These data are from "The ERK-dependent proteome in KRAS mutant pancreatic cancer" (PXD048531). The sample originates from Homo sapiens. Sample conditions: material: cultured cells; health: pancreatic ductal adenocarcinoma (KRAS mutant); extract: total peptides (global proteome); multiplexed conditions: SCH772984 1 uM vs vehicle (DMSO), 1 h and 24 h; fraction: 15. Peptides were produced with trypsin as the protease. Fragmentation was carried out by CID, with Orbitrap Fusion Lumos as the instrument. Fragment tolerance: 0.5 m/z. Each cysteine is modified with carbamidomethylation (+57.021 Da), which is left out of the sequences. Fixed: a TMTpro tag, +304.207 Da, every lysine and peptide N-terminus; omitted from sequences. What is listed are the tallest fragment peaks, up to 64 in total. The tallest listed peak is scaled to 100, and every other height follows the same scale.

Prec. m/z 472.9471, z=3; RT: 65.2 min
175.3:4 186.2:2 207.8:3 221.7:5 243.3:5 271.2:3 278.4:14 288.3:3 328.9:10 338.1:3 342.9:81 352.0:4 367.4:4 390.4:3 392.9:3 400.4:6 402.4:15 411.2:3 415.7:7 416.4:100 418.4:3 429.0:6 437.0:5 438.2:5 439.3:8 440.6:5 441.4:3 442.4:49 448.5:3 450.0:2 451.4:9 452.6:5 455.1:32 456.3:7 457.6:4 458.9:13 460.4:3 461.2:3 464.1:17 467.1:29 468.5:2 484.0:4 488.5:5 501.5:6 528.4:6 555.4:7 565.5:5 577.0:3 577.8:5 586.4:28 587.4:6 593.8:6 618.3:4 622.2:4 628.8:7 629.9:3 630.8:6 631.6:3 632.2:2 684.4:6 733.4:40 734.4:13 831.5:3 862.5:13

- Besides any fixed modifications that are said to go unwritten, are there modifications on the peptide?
  Nope.

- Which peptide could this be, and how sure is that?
  HLEFLGQLR (99%)

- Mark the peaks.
  175.3 = y1, 288.3 = y2, 586.4 = y5, 733.4 = y6, 862.5 = y7, 442.4 = b1, 555.4 = b2, 278.4 = b2 2+, 684.4 = b3, 342.9 = b3 2+, 831.5 = b4, 464.1 = b5-H2O 2+, 416.4 = y3 or b4 2+, 467.1 = precursor-H2O 3+, 587.4 = y5 13C, 734.4 = y6 13C